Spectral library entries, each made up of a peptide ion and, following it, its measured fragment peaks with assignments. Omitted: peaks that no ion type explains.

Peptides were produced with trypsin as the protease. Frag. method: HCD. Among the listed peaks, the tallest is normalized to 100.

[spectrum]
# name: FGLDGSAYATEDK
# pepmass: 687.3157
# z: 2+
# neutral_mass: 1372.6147
m/z                 Relative intensity  ion
120.081             100                 immonium F
129.103             89                  y1-H2O
130.087             32                  y1-NH3
136.076             66                  immonium Y
147.113             61                  y1
177.103             15                  a2
205.098             30                  b2
262.142             18                  y2
290.188             13                  a3
391.184             15                  y3
492.231             20                  y4
563.267             20                  y5
726.335             19                  y6
797.374             15                  y7
941.419             29                  y9
1056.446            27                  y10
1226.559            14                  y12
Match confidence: confident, 99%

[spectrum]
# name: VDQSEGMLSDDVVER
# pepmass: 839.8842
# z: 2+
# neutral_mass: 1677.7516
m/z                 Relative intensity  ion
175.120             70                  y1
215.104             19                  b2
343.163             20                  b3
502.302             27                  y4
617.331             27                  y5
732.361             18                  y6
819.388             78                  y7
932.471             75                  y8
1063.511            25                  y9
1120.535            100                 y10
1249.578            35                  y11
1336.610            50                  y12
Match confidence: confident, 99%

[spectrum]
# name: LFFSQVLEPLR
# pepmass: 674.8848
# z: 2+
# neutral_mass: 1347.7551
m/z                 Relative intensity  ion
120.081             100                 immonium F
175.120             50                  y1
233.166             48                  a2
261.161             30                  b2
368.231             8                   y3-NH3
385.257             22                  y3
514.300             10                  y4
627.386             24                  y5
726.457             22                  y6
854.505             11                  y7
941.538             33                  y8
1088.603            36                  y9
Match confidence: confident, 99%

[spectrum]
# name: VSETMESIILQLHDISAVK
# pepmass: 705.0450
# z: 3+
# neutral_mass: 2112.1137
m/z                 Relative intensity  ion
110.072             41                  immonium H
129.103             100                 y1-H2O
130.087             45                  y1-NH3
147.114             73                  y1
159.114             28                  y3++
169.098             19                  b2-H2O
187.109             27                  b2
298.141             17                  b3-H2O
318.133             17                  internal SET
562.337             12                  y10++
632.361             11                  y6
769.425             22                  y7
882.514             18                  y8
1010.566            19                  y9
1123.665            24                  y10
1236.741            22                  y11
Match confidence: confident, 99%

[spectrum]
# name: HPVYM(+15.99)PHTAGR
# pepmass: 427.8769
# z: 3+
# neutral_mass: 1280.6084
m/z                 Relative intensity  ion
110.072             100                 immonium H
112.088             3                   immonium R-NH3
136.076             17                  immonium Y
175.120             16                  y1
235.119             9                   b2
271.145             4                   y5++
303.178             5                   y3
310.668             3                   y6-H2O++
319.673             5                   y6++
360.193             6                   internal PVY
404.227             11                  y4
497.257             3                   b4
541.287             7                   y5
638.338             25                  y6
721.377             5                   y7-CH4SO
884.441             10                  y8-CH4SO
Match confidence: confident, 98%

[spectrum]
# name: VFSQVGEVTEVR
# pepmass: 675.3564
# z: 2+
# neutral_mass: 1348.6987
m/z                 Relative intensity  ion
120.081             73                  immonium F
158.093             8                   y1-NH3
175.120             76                  y1
219.150             48                  a2
247.145             28                  b2
274.188             15                  y2
504.281             10                  y4
603.351             16                  y5
732.390             11                  y6
789.413             100                 y7
888.483             50                  y8
999.514             7                   y9-NH3
1016.543            12                  y9
1103.573            46                  y10
Match confidence: confident, 99%